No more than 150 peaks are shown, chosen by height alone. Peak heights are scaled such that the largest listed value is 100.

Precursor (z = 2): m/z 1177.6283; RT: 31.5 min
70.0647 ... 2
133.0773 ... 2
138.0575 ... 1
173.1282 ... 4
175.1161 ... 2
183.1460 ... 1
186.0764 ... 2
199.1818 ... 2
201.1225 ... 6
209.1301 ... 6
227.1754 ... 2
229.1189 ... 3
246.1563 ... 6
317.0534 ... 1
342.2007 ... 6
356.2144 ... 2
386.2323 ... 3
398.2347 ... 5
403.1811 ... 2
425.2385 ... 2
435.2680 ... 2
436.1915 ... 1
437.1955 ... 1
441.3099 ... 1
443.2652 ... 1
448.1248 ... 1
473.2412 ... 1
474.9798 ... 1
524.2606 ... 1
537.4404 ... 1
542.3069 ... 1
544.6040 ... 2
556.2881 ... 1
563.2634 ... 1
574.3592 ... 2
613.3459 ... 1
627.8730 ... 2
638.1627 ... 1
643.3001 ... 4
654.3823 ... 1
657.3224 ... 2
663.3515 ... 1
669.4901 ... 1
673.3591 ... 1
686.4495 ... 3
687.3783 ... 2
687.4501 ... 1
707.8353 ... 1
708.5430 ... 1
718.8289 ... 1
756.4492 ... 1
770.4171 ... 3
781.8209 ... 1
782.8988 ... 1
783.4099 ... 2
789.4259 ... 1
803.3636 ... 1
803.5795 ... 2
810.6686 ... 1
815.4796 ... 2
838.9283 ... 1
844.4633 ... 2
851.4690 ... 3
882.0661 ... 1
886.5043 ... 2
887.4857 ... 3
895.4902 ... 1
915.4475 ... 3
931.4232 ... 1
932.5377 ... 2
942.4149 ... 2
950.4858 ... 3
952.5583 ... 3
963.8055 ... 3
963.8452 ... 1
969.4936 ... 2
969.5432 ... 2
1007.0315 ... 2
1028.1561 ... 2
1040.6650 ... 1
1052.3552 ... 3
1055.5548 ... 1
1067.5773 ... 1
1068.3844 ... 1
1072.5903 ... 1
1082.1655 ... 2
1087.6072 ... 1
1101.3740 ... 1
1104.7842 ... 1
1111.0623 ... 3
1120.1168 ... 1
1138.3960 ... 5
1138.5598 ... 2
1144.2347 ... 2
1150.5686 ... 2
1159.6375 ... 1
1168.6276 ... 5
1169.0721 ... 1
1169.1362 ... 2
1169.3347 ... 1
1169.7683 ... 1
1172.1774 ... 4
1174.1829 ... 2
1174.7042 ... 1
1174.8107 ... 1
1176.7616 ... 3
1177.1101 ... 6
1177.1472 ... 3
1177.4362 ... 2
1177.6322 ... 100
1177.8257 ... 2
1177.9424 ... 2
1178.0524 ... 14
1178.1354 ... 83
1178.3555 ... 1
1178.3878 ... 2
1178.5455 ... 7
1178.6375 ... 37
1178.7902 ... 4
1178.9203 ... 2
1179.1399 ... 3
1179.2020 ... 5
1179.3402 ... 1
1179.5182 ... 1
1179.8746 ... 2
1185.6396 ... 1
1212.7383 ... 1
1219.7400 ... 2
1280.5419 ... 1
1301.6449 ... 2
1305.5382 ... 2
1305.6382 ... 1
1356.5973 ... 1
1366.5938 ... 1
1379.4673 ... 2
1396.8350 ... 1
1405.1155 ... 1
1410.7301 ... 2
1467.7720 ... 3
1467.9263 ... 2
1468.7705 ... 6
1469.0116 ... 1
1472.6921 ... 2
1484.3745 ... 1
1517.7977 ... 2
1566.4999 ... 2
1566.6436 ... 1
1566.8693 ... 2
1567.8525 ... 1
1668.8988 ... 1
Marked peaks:
y1: 175.1161
y2: 246.1563
y6: 686.4495
y8: 952.5583
y9: 1067.5773
y10: 1168.6276
y13: 1467.7720
y18 2+: 1007.0315
y20 2+: 1120.1168
b2: 229.1189
b3: 342.2007
b4: 473.2412
b6: 687.3783
b8: 887.4857
y4-NH3: 443.2652
b7-H2O: 770.4171
a2: 201.1225
precursor 2+: 1177.6322
internal ELI: 356.2144
y6 isotope: 687.4501
y13 isotope: 1468.7705
Assignment: DILMTLTVGELTDHELITIAR - 0.99
Precursor error: -6.1 ppm
Backbone bonds with an ion: 12 of 20
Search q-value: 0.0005
From protein: EF-hand domain-containing family member C2 (EFHC2, A0A3Q2IC36)
Species: Equus caballus
Residues whose order the peaks leave open: T5-L6, T7-V8, G9-L11, H14-E15, L16-I19

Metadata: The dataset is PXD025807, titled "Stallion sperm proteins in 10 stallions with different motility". The biological material was derived from Equus caballus. Experimental condition: material: spermatozoa; method: reversed-phase UHPLC, positive ESI, Q-TOF, auto MS/MS, label-free. The proteins were cleaved with trypsin. The method of fragmentation was CID.